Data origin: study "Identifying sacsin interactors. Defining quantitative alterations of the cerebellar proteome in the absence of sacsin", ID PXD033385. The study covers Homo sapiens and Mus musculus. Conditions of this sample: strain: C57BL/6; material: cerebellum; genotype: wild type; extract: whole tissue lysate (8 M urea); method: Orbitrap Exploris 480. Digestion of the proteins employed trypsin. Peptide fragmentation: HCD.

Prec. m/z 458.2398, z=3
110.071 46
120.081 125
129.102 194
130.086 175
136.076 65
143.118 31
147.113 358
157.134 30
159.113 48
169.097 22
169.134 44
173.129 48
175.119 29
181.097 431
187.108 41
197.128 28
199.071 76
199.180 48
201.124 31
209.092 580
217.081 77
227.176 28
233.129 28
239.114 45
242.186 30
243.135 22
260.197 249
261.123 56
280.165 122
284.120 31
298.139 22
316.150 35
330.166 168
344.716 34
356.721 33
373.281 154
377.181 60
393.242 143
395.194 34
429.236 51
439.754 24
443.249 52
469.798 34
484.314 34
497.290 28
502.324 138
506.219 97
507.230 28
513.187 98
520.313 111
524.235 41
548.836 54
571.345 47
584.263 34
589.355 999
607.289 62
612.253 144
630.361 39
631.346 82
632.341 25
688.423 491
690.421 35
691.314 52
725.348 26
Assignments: y1 (147.11) | y2 (260.20) | y4 (520.31) | b2 (239.11) | b5 (513.19) | b6 (612.25) | y1-H2O (129.10) | y1-NH3 (130.09) | y2-H2O (242.19) | y5-NH3 (631.35) | a6 (584.26) | H immonium (110.07) | Y immonium (136.08)
Peptide candidates:
1. THCGNVLQPYLK | 99%
Mods: none | Calculated monoisotopic mass: 1371.6969 Da | Matched intensity: 25% | Bonds covered: 6 of 11